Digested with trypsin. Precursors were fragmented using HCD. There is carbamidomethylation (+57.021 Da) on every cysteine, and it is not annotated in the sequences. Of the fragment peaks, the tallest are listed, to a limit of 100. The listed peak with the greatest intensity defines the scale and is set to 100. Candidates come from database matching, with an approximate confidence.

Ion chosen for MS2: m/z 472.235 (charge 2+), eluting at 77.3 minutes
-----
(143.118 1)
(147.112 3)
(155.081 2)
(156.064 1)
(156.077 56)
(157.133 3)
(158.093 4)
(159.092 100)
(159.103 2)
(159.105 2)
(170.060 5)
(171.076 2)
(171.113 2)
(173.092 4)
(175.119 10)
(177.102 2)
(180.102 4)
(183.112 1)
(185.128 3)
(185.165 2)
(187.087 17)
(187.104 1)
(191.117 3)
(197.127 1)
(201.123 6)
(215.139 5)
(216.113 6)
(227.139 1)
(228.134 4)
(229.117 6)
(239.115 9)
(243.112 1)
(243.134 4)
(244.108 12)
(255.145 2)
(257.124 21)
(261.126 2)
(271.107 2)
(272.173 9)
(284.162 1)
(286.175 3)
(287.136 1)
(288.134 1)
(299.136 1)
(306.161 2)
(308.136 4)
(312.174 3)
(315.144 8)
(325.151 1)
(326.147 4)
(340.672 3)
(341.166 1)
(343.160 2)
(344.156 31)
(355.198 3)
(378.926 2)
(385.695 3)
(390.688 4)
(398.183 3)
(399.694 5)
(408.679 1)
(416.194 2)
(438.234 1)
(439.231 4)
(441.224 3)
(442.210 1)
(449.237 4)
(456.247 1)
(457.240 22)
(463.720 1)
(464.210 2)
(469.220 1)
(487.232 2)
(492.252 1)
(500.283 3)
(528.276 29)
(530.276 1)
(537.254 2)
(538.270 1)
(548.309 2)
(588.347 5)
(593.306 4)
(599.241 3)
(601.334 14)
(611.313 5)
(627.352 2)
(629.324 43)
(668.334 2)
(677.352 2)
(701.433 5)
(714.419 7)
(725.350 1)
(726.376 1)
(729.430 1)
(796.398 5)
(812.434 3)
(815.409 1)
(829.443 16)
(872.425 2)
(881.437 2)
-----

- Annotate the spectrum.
  156.077: y1
257.124: y2
344.156: y3
457.240: y4
528.276: y5
629.324: y6
815.409: y7
872.425: y8
315.144: b3
416.194: b4
487.232: b5
239.115: y2-18
326.147: y3-18
439.231: y4-18
611.313: y6-18
306.161: y6-18^2
398.183: b4-18
469.220: b5-18
463.720: prec-17^2
155.081: TA-18 internal
157.133: AL-28 internal
173.092: TA internal
183.112: LS-18 internal
185.128: AL internal
201.123: LS internal
216.113: GW-28 internal
244.108: GW internal
286.175: TAL internal
288.134: WT internal
159.092: W immonium

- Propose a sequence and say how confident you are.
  {"AGWTALSTH": "confident, 99%"}

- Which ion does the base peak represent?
  The peak at m/z 159.092 is W immonium: the immonium ion of tryptophan.